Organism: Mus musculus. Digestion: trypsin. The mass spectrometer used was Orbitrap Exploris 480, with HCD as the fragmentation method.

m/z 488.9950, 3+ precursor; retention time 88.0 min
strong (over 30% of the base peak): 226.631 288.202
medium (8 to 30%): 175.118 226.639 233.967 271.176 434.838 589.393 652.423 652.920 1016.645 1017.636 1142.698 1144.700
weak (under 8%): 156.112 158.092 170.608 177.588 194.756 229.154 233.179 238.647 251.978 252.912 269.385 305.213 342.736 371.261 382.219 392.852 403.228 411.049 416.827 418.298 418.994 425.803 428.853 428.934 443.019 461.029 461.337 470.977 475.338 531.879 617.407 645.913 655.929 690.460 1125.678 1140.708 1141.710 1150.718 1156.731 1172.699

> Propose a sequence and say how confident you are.
(tmtpro)-LK(tmtpro)VLDLR
Certainty: 0.90
Competing matches: (tmtpro)-LK(tmtpro)VIDLR (confidence 0.05)

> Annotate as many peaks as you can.
y1-17 = 158.092, y1 = 175.118, y2-17 = 271.176, y2 = 288.202, intact tag = 305.213, y3 = 403.228, b1 = 418.298, b2^2 = 425.803, b3^2 = 475.338, b4^2 = 531.879, b5^2 = 589.393

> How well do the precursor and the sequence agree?
Referenced to the computed m/z of 488.9968, the error is -3.6 ppm.